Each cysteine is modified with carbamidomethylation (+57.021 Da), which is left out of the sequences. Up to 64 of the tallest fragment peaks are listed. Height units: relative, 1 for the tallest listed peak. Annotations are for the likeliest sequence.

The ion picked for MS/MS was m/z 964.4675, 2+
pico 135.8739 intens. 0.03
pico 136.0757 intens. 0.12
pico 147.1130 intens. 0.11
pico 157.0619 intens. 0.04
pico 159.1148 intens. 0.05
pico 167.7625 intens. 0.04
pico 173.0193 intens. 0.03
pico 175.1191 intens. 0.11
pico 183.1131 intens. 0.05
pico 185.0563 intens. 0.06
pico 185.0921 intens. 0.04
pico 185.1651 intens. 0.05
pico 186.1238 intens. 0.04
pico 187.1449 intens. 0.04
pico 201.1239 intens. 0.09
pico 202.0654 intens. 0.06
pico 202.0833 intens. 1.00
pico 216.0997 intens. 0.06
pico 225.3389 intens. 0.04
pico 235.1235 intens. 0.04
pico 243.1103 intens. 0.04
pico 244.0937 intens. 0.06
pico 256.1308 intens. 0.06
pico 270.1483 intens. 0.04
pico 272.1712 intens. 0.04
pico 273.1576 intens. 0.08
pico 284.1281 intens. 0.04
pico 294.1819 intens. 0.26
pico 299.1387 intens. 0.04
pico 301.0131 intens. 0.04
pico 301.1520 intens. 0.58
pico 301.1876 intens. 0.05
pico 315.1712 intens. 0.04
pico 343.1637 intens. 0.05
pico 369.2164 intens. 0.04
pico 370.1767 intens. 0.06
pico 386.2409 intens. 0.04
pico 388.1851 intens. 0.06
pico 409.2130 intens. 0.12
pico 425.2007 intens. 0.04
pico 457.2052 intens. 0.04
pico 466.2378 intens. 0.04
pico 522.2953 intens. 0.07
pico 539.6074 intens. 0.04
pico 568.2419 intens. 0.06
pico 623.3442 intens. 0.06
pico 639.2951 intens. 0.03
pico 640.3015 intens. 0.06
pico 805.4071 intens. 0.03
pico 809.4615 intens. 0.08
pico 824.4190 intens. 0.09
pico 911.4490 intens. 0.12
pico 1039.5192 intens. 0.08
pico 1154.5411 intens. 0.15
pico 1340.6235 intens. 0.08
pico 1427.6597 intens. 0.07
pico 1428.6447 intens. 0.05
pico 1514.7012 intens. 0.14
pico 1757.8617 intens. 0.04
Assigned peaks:
147.1130 → y1 +K
294.1819 → y2 +F
409.2130 → y3 +D
522.2953 → y4 +I
623.3442 → y5 +T
824.4190 → y7 +SN
911.4490 → y8 +S
1039.5192 → y9 +Q
1154.5411 → y10 +D
1340.6235 → y12 +SV
1427.6597 → y13 +S
1514.7012 → y14 +S
202.0833 → b2 +SN
301.1520 → b3 +V
185.0563 → b2-NH3
284.1281 → b3-NH3
273.1576 → a3
183.1131 → int. LS-H2O
201.1239 → int. LS
216.0997 → int. QS
244.0937 → int. DQ
343.1637 → int. VDQ
First choice: SNVLSSSVDQSSNTIDFK
Match confidence: very high
Runners-up: none close
Chemical formula: C80H130N22O33; Monoisotopic mass: 1926.9171 Da; Precursor mass error: +1.8 ppm; Matched intensity: 66%; Bond coverage: 14 of 17; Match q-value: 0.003; Measured neutral mass: 1926.920 Da

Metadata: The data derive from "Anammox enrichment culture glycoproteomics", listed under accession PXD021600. Species listed for the study: Candidatus Kuenenia stuttgartensis and Candidatus Brocadia sapporoensis. The study characterises the surface-layer protein glycosylation of anammox bacteria, mainly Ca. Kuenenia stuttgartiensis, using a new untargeted glycoproteomics approach that bins glycan masses from high-resolution shotgun proteomics data. Enrichment culture biomass and a gel-isolated putative surface-layer protein of Ca. Brocadia sapporoensis were analysed. Digestion enzyme: trypsin. Instrument = Q Exactive; fragmentation = HCD.